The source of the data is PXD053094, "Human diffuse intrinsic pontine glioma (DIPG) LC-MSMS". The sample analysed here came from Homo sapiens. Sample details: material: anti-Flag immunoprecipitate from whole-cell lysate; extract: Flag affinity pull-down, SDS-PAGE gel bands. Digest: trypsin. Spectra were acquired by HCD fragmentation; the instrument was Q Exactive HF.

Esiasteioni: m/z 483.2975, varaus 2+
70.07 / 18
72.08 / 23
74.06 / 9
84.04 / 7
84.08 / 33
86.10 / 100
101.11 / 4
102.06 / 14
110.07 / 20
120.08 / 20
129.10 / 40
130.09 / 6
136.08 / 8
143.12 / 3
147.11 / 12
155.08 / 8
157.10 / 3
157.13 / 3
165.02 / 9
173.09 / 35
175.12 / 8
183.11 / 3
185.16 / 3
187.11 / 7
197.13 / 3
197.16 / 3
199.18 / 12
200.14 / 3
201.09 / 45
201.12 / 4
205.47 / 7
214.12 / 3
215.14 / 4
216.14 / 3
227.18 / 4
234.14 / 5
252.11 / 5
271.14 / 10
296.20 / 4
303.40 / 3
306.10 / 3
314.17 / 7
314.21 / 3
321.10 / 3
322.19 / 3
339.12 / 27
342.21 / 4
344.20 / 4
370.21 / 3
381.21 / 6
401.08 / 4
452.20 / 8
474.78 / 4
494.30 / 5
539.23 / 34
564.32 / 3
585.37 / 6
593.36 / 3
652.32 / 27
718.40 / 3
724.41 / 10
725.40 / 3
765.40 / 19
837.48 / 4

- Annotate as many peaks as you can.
  147.11  y1
234.14  y2
381.21  y3
494.30  y4
593.36  y5
724.41  y6
837.48  y7
585.37  b5
129.10  y1-H2O
130.09  y1-NH3
216.14  y2-H2O
101.11  a1
474.78  p-NH3(2+)
344.20  int. LMV
72.08  Imm-V
84.08  Imm-K-NH3
86.10  Imm-L/I
120.08  Imm-F

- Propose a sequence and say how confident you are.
  KLMVIFSK
Match confidence: confident, 99%